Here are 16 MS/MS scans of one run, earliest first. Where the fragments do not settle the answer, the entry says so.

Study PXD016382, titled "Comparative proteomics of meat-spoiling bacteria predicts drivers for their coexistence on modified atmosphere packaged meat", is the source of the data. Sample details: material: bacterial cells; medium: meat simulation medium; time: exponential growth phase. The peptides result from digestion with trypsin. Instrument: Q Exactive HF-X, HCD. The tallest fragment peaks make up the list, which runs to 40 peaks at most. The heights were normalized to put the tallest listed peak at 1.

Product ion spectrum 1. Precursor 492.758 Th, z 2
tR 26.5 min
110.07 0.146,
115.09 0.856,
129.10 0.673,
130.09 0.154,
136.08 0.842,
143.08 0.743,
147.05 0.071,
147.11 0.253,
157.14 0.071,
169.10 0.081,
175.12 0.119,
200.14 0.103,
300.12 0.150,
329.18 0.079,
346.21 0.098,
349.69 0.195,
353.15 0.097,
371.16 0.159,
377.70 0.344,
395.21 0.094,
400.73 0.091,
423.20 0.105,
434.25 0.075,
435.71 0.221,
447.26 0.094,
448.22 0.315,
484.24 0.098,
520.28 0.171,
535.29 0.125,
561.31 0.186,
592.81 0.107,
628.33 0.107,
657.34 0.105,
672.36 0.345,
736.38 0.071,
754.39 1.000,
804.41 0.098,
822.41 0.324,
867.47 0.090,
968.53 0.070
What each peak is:
  175.12 y1 +R
  448.22 y4 +GTD
  561.31 y5 +L
  349.69 y6++ +H
  435.71 y8++ +GD
  423.20 b4
  395.21 a4
  110.07 imm H
Leading candidate: IGDHLGTDR with an M+1 precursor
Estimated probability: 90%
Formula: C40H66N14O15

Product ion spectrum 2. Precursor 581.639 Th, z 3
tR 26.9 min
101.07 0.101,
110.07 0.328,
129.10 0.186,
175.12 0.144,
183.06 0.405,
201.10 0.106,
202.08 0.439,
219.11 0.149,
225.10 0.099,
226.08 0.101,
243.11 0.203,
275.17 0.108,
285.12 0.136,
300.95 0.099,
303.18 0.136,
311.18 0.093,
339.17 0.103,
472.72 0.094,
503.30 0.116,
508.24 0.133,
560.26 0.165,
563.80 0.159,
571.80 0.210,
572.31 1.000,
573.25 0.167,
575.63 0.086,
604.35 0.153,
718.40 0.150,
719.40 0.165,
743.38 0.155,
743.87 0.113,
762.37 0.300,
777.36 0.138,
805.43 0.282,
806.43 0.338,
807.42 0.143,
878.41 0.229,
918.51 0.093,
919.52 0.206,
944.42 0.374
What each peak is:
  175.12 y1 +R
  743.38 y12++
  762.37 b6-NH3
  575.63 p-NH3+++
  110.07 imm H
Leading candidate: KQHDRNEPQLSAYR with an M+1 precursor
Estimated probability: 45%

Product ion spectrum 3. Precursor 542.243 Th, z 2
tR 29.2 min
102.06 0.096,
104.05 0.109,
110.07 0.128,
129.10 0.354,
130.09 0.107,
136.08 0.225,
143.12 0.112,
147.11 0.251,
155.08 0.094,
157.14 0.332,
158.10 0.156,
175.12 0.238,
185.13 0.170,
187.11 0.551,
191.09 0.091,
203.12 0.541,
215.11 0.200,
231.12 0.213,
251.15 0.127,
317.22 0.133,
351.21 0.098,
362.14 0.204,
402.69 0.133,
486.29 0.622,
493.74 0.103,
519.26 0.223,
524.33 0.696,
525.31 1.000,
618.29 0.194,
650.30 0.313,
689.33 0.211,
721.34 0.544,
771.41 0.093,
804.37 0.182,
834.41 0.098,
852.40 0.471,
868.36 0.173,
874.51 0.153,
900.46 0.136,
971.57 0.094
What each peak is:
  175.12 y1 +R
  519.26 y4 +ENT
  650.30 y5 +M
  721.34 y6 +A
  215.11 b2 +DV
  362.14 b3 +M[+15.9949]
  804.37 y7-CH4SO
  187.11 a2
  102.06 imm E
  104.05 imm M
Leading candidate: DVM[+15.9949]AMENTR with an M+1 precursor
Estimated probability: 99%
Formula: C41H71N13O17S2

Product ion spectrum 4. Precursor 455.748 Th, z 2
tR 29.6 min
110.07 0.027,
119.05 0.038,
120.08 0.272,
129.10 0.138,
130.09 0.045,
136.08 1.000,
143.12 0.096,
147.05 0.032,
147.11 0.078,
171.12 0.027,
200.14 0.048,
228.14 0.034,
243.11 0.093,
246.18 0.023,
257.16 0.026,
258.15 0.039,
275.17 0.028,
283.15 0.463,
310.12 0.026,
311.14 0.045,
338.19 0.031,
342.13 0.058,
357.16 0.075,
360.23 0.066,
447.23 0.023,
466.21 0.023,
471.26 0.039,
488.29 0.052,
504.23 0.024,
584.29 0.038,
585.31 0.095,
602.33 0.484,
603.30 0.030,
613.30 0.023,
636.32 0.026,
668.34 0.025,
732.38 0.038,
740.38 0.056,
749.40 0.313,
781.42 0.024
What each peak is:
  147.11 y1 +K
  275.17 y2 +Q
  447.23 y4 +GD
  584.29 y5 +H
  740.38 y7 +GV
  171.12 b2 +AV
  228.14 b3 +G
  636.32 b7
  129.10 y1-H2O
  130.09 y1-NH3
  257.16 y2-H2O
  258.15 y2-NH3
  143.12 a2
  200.14 a3
  110.07 imm H
Leading candidate: AVGVHGDQK
Estimated probability: 90%
Formula: C38H63N13O13; Termini: one end was not made by the enzyme

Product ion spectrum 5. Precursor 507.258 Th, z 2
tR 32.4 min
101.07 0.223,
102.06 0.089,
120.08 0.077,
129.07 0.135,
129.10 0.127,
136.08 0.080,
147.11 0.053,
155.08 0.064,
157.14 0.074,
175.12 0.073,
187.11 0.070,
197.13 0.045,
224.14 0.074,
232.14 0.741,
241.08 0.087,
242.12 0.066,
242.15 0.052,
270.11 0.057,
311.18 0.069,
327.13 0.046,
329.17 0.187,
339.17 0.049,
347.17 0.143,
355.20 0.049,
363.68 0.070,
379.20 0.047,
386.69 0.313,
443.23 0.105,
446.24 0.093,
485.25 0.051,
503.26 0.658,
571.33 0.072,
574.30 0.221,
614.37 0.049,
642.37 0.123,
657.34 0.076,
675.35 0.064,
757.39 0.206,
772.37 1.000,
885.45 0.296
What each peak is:
  175.12 y1 +R
  232.14 y2 +G
  347.17 y3 +D
  446.24 y4 +V
  503.26 y5 +G
  574.30 y6 +A
  675.35 y7 +T
  772.37 y8 +D[-18.0106]
  386.69 y8++
  885.45 y9 +L
  443.23 y9++
  129.07 b2 +GA
  242.15 b3 +L
  339.17 b4 +D[-18.0106]
  485.25 y5-H2O
  657.34 y7-H2O
  329.17 y7-H2O++
  224.14 b3-H2O
  101.07 a2
  311.18 a4
  270.11 internal D[-18.0106]TA
  327.13 internal D[-18.0106]TAG
Leading candidate: GALD[-18.0106]TAGVDGR
Estimated probability: 80%
Also possible: GALDT[-18.0106]AGVDGR (10%)
The doubt is over which residue is modified.

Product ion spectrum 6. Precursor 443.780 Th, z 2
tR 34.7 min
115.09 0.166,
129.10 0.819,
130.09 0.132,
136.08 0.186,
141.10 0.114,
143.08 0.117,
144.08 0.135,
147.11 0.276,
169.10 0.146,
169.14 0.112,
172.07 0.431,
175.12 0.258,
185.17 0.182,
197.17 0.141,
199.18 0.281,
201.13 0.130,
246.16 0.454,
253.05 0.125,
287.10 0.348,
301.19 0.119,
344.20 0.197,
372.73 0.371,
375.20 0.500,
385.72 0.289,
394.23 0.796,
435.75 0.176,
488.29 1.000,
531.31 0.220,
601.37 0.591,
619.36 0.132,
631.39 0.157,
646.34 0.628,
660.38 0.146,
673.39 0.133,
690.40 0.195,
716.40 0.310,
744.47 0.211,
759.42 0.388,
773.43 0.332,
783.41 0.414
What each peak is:
  147.11 y1 +K
  631.39 y5
  744.47 y6 +L
  143.08 b2 +AA
  129.10 y1-H2O
  130.09 y1-NH3
  115.09 a2
Leading candidate: AALNELKK
Estimated probability: 60%

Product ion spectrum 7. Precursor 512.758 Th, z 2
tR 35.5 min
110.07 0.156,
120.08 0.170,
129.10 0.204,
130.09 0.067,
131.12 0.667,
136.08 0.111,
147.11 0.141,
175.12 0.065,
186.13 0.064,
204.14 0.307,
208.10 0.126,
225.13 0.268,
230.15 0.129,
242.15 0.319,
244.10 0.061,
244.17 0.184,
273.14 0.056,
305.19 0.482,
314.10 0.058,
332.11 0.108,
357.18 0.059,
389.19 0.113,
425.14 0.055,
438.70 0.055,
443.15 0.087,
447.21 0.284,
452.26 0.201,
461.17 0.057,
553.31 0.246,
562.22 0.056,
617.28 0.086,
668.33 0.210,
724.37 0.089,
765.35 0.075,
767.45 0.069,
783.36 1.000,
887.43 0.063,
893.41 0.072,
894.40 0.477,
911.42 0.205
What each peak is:
  147.11 y1 +K
  204.14 y2 +G
  305.19 y3 +T
  452.26 y4 +F
  553.31 y5 +T
  668.33 y6 +D
  783.36 y7 +D
  911.42 y8 +Q
  242.15 b2 +LQ
  357.18 b3 +D
  129.10 y1-H2O
  130.09 y1-NH3
  186.13 y2-H2O
  765.35 y7-H2O
  893.41 y8-H2O
  894.40 y8-NH3
  447.21 y8-H2O++
  225.13 b2-NH3
  244.10 internal QD
  314.10 internal DDT-H2O
  332.11 internal DDT
  120.08 imm F
Leading candidate: LQDDTFTGK
Estimated probability: 99%
Formula: C44H69N11O17; Termini: one end was not made by the enzyme

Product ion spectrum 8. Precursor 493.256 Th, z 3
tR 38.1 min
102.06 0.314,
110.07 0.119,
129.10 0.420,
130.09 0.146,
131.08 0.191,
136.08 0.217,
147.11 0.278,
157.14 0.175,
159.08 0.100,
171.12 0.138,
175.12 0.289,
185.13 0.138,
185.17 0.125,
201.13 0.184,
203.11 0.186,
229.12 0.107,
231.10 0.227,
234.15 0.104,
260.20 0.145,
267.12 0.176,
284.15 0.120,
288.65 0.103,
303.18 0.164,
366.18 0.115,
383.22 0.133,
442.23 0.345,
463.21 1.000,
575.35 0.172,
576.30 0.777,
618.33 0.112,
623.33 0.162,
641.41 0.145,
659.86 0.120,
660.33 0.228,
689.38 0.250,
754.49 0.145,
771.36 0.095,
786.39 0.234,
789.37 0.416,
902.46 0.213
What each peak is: none
Leading candidate: unidentified

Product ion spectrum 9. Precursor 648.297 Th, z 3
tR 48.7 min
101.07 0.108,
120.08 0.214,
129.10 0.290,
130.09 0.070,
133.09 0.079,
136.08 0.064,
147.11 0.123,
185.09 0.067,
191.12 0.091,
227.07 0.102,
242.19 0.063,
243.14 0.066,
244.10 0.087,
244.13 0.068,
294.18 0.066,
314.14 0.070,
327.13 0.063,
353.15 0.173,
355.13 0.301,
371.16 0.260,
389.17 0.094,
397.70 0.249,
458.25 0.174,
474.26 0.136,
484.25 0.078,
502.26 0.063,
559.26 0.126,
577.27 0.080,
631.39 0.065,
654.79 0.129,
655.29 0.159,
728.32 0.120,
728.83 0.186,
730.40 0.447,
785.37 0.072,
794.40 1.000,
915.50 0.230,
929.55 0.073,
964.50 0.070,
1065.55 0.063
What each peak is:
  147.11 y1 +K
  654.79 y11++
  728.32 y12++ +F
  130.09 y1-NH3
  244.13 y2-H2O
  227.07 b2-H2O
  355.13 b3-H2O
  120.08 imm F
  655.29 y11++ isotope
  728.83 y12++ isotope
Leading candidate: EDQLFSNFSHSSNWDK with an M+2 precursor
Estimated probability: 60%

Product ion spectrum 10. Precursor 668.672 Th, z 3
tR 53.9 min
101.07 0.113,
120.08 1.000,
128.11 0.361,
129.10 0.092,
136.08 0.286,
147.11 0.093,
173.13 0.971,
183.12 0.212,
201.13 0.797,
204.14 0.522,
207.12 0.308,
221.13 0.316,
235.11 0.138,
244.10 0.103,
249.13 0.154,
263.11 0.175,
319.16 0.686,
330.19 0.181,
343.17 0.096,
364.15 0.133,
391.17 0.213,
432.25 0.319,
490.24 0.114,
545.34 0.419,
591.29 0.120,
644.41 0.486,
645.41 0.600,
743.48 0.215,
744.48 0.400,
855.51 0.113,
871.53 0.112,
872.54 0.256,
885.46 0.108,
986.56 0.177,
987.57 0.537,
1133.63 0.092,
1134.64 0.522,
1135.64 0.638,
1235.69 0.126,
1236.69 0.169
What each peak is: none
Leading candidate: none found

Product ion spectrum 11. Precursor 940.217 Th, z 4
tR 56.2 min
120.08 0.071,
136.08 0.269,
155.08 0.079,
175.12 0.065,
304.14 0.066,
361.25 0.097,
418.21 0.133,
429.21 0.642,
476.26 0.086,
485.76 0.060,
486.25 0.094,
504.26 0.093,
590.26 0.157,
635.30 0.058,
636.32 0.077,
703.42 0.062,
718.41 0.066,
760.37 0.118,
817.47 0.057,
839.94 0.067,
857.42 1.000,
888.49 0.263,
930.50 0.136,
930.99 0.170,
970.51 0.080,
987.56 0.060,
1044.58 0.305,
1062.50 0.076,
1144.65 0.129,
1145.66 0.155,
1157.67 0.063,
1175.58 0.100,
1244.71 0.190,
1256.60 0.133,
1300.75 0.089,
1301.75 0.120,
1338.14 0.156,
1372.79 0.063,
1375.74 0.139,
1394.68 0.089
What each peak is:
  175.12 y1 +R
  418.21 y4 +AGD
  590.26 y6 +GD
  760.37 y8 +GL
  857.42 y9 +P
  429.21 y9++
  970.51 y10 +I
  485.76 y10++
  636.32 b6
  1062.50 b10
  1175.58 b11 +I
  1256.60 b24++
  1338.14 b25++ +Y
  1394.68 b26++ +I
  155.08 internal PG
  136.08 imm Y
Leading candidate: AVQEAHPDVDIYTGSLDDGLDKN[+0.9840]GYIIPGLGDAGDR
Estimated probability: 60%
Also possible: AVQEAHPDVDIYTGSLDDGLDKNGYIIPGLGDAGDR with an M+1 precursor (5%)
A deamidated peptide is hard to tell from a heavier isotope of the unmodified one.

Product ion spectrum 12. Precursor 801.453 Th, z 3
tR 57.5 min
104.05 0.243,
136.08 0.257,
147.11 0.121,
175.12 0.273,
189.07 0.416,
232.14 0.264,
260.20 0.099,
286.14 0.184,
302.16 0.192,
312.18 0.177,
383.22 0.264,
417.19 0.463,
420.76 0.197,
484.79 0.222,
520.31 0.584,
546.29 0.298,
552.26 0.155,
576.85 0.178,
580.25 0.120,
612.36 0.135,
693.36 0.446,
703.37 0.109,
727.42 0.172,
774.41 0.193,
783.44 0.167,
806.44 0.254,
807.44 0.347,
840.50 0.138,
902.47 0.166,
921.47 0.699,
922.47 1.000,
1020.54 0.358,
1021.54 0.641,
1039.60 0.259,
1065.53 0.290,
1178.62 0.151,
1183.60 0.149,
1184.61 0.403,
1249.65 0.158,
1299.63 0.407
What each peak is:
  147.11 y1 +K
  260.20 y2 +L
  703.37 y6
  774.41 y7 +A
  902.47 y8 +Q
  1065.53 y9 +Y
  1178.62 y10 +L
  1249.65 y11 +A
  727.42 b7
  840.50 b8 +L
  420.76 b8++
  484.79 b9++ +Q
  1039.60 b10 +A
  520.31 b10++
  576.85 b11++ +I
  612.36 b12++ +A
  136.08 imm Y
Leading candidate: RIEAVTGLQAIALYQAEENALK with an M+1 precursor
Estimated probability: 99%
Formula: C106H177N29O34

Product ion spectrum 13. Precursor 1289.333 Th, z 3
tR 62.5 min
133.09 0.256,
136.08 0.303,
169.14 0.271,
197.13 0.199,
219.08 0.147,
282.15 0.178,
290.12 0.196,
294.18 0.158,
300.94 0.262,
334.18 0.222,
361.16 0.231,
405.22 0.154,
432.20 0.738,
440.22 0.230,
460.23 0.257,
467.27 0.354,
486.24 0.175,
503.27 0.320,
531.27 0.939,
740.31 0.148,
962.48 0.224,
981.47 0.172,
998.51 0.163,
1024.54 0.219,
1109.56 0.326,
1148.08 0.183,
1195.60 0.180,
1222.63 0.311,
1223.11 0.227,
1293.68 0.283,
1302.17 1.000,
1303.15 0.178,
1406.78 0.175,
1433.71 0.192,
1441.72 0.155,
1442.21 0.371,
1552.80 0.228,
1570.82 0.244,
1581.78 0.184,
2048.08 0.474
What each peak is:
  294.18 y2 +FK
  740.31 y6
  981.47 y8 +QI
  1195.60 y10 +TL
  998.51 y17++
  1148.08 y20++ +PTT
  1570.82 b13
  1552.80 b13-H2O
  136.08 imm Y
Leading candidate: FLQVFQHQNDLSIPTTPLVYQEATLQIDESDFK with an M+1 precursor
Estimated probability: 60%

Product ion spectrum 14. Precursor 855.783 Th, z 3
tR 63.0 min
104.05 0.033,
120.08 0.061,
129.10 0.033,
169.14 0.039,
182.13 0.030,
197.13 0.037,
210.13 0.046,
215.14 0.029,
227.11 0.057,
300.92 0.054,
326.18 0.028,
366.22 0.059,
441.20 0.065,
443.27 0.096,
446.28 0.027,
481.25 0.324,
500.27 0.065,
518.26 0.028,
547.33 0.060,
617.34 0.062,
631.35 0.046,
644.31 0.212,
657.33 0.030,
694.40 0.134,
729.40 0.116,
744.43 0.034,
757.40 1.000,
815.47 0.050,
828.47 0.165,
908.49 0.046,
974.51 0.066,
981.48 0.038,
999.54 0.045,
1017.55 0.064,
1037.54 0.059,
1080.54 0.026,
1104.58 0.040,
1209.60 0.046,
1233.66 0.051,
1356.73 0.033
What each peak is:
  518.26 y4
  631.35 y5 +L
  744.43 y6 +I
  815.47 y7 +A
  1017.55 y8 +W[+15.9949]
  1356.73 y11 +PEI
  981.48 b8
  1080.54 b9 +V
  1209.60 b10 +E
  999.54 y8-H2O
  500.27 y8-H2O++
  120.08 imm F
Leading candidate: KLDTNDFFVEPEIW[+15.9949]AILDEVR
Estimated probability: 40%

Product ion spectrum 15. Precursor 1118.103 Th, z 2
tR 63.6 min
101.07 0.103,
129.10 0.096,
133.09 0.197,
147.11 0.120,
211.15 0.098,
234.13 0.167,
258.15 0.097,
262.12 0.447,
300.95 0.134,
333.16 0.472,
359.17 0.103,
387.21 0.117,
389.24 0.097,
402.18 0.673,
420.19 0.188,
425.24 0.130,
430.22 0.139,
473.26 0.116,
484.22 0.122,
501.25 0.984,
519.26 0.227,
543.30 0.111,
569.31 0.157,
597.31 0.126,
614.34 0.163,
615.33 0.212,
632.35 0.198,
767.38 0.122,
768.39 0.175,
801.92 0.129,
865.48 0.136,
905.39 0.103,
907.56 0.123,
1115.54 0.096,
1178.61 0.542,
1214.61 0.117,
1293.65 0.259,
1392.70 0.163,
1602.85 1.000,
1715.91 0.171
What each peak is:
  147.11 y1 +K
  389.24 y3 +IE
  865.48 y7
  1178.61 y10 +PTD
  1293.65 y11 +D
  1392.70 y12 +V
  1602.85 y14 +PI
  801.92 y14++
  1715.91 y15 +L
  262.12 b2 +NF
  333.16 b3 +A
  420.19 b4 +S
  519.26 b5 +V
  632.35 b6 +L
  129.10 y1-H2O
  258.15 y2-H2O
  402.18 b4-H2O
  501.25 b5-H2O
  614.34 b6-H2O
  615.33 b6-NH3
  234.13 a2
  211.15 internal LP
  425.24 internal PIVD
Leading candidate: NFASVLPIVDPTDYDVVIEK with an M+1 precursor
Estimated probability: 99%
Formula: C103H160N22O33

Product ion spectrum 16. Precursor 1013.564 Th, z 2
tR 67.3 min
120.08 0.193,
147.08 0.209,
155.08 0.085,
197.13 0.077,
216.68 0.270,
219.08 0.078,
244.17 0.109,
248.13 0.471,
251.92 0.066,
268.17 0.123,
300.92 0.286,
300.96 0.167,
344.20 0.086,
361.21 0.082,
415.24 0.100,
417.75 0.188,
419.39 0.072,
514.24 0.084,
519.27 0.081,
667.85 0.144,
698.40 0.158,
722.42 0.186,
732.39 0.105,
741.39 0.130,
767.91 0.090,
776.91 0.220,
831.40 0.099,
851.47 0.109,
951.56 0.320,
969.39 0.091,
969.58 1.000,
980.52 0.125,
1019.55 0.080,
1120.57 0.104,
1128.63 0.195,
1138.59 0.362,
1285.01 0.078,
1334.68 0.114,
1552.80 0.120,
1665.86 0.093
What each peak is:
  147.08 y1 +Q
  248.13 y2 +T
  361.21 y3 +L
  722.42 b7
  851.47 b8 +E
  980.52 b9 +E
  519.27 b10++ +G
  1138.59 b11 +T
  1334.68 b13 +PV
  667.85 b13++
  741.39 b14++ +F
  1552.80 b15 +A
  776.91 b15++
  1665.86 b16 +L
  1120.57 b11-H2O
  732.39 b14-H2O++
  767.91 b15-H2O++
  197.13 internal PV
  415.24 internal PVFA
  120.08 imm F
Leading candidate: HGTISLIEEGTPVFALLTQ
Estimated probability: 99%
Formula: C92H148N22O29; Termini: one end was not made by the enzyme